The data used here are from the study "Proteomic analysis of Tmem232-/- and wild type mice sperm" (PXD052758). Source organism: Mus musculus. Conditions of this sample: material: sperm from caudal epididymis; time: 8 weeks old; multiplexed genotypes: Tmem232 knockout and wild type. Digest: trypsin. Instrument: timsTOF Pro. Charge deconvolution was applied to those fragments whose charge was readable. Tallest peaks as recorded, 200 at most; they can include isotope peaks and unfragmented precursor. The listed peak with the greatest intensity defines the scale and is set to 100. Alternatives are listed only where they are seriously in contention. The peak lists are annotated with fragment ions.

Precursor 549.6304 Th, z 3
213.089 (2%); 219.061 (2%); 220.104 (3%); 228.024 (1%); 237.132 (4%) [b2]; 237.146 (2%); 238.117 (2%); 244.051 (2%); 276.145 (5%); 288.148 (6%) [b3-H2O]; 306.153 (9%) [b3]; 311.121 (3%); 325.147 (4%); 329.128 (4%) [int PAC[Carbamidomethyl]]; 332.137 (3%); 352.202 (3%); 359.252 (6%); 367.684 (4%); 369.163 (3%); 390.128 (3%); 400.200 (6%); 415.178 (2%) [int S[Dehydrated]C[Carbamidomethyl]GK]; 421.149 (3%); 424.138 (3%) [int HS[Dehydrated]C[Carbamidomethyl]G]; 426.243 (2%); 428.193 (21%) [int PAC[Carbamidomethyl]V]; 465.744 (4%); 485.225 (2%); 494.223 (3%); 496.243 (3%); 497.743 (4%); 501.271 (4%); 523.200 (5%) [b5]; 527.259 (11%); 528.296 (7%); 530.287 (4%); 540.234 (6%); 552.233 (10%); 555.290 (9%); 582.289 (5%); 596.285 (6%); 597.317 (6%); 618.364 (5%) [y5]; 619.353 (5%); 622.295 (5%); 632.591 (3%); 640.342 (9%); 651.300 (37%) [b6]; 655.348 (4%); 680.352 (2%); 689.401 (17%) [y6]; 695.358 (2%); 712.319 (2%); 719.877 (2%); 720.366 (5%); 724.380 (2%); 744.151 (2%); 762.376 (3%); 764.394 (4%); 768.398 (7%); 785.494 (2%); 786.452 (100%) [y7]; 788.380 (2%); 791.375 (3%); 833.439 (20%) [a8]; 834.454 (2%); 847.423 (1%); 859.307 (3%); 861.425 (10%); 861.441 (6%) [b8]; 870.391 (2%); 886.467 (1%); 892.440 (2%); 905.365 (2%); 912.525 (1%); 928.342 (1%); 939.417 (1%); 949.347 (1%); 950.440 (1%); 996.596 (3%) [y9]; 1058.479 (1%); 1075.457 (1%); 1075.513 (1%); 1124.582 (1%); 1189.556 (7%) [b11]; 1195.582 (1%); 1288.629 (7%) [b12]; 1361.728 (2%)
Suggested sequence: VHS[Dehydrated]C[Carbamidomethyl]GKPIPAC[Carbamidomethyl]VVLK
Confidence in the match: good, 90%
Also possible: nothing close
Mods: dehydration on S3, carbamidomethylation on C4 and carbamidomethylation on C11 | Elemental formula: C73H123N21O18S2 | Precursor mass error: -6.2 ppm | Explained intensity: 52% | Backbone bonds with an ion: 9 of 14 | Order taken from the database: V1-H2, C4-G5, P7-I8, V13-K15